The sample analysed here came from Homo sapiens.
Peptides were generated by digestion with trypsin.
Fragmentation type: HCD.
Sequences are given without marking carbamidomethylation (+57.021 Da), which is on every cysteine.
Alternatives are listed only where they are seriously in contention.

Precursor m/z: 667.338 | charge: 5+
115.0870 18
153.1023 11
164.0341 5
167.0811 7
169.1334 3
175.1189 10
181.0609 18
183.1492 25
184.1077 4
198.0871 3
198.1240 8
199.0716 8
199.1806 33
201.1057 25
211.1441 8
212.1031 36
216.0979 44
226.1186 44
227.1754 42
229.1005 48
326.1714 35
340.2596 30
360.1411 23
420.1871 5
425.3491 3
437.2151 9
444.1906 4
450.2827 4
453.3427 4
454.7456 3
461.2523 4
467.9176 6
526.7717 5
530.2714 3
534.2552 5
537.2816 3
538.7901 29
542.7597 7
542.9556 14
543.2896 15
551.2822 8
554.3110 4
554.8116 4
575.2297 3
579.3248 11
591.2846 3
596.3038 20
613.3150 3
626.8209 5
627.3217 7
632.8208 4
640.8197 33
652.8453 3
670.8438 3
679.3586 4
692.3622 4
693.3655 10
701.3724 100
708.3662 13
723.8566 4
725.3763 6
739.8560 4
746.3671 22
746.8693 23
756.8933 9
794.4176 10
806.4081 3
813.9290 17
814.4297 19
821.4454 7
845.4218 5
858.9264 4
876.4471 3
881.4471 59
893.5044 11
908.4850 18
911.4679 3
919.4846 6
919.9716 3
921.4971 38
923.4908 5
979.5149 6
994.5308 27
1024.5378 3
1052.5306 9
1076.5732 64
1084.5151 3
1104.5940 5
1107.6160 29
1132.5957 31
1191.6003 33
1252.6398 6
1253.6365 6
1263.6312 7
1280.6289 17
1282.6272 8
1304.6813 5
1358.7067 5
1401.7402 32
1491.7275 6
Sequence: SQPMMPVSRPMGPVPNPQPIDPASLEEFKR
Match probability: 0.99
Not ruled out: none close
Modifications: none | Intensity explained: 41% | Cleavages seen: 16 of 29 | Protein match: Plasmalemma vesicle-associated protein (PLVAP, Q9BX97) | Position in protein: 394-423 | Measured neutral mass: 3331.654 Da
Fragment ions: y1 = 175.1189 | b2-H2O = 198.0871 | b2-NH3 = 199.0716 | b2 = 216.0979 | int(PID) = 326.1714 | int(PMM) = 360.1411 | int(PNPQ) = 437.2151 | b4 = 444.1906 | y3 = 450.2827 | y7++ = 454.7456 | y12+++ = 467.9176 | y9-NH3++ = 530.2714 | int(EEFK) = 534.2552 | y9++ = 538.7901 | y14+++ = 542.9556 | y14+++ isotope = 543.2896 | int(PQPID) = 551.2822 | b5 = 575.2297 | y4 = 579.3248 | y10++ = 596.3038 | y16+++ = 613.3150 | y11++ = 652.8453 | y12-H2O++ = 692.3622 | y12++ = 701.3724 | y5 = 708.3662 | b14-NH3++ = 739.8560 | y13-NH3++ = 756.8933 | y14++ = 813.9290 | y14++ isotope = 814.4297 | y6 = 821.4454 | y7 = 908.4850 | y8 = 979.5149 | y9 = 1076.5732 | y10 = 1191.6003 | y11 = 1304.6813 | y12 = 1401.7402